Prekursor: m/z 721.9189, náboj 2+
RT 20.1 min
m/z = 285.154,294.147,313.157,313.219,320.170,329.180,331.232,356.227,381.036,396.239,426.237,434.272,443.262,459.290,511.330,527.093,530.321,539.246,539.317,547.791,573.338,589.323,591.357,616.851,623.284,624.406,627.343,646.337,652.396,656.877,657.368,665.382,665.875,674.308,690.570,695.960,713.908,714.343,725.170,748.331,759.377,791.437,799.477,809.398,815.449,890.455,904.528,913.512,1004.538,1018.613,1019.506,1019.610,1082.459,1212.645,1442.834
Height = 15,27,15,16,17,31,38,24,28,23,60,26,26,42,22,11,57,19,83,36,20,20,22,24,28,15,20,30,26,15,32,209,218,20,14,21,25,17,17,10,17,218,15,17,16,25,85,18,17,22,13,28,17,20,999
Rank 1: IPSQLIFNAQALK
Certainty: near certain
Close rivals: -
Mods: none
Elemental formula: C67H111N17O18
Calculated monoisotopic mass: 1441.8293 Da
Backbone bonds with an ion: 10 of 12
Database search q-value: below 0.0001
Source protein: Nucleoporin NUP145 (NUP145, P49687)
Location: 1138-1150
Observed mass: 1441.823 Da
Assigned peaks:
mz,ion
329.180,internal-SQL
331.232,y3
426.237,b4
459.290,y4
530.321,y5
539.317,b5
573.338,y10^2
616.851,y11^2
624.406,a6
627.343,y6-NH3
652.396,b6
656.877,y12-NH3^2
665.382,y12^2
791.437,y7
799.477,b7
904.528,y8
913.512,b8
1442.834,precursor

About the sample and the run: Organism(s): Saccharomyces cerevisiae. Sample details: strain: BY4741; material: isolated vacuoles; genotype: vps35 deletion; time: stationary phase. Digestion: trypsin. Spectra from timsTOF Pro.